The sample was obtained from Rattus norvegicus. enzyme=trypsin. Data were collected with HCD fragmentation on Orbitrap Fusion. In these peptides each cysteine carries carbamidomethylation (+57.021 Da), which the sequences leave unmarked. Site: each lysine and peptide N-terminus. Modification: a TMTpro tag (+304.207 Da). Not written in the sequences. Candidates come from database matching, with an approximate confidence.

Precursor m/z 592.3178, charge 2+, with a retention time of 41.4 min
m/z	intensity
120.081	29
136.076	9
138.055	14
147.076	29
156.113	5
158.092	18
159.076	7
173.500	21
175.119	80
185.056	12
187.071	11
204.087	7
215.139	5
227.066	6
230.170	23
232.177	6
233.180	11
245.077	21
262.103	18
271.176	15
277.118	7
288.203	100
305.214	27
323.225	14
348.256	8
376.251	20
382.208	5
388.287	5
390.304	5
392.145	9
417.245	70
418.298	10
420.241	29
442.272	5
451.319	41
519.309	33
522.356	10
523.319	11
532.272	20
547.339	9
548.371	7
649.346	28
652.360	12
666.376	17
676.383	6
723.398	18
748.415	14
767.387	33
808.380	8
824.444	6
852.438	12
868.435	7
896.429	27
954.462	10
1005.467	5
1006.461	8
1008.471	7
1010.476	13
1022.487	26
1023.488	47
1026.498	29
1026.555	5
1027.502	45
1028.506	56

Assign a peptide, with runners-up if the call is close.
AFEDELR
Reliability: 99%

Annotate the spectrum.
120.081 → imm(F)
158.092 → y1-NH3
175.119 → y1
271.176 → y2-NH3
288.203 → y2
305.214 → whole tag
348.256 → a1
376.251 → b1
392.145 → int(FED)
417.245 → y3
523.319 → b2
532.272 → y4
652.360 → b3
767.387 → b4
808.380 → y6
868.435 → a5
896.429 → b5

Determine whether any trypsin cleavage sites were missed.
Missed sites: 0.

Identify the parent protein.
Spectrin beta chain (LOC314251, A6HCB4), residues 681 to 687 (shared; other genes: 1).

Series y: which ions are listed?
y1, y2, y3, y4 and y6.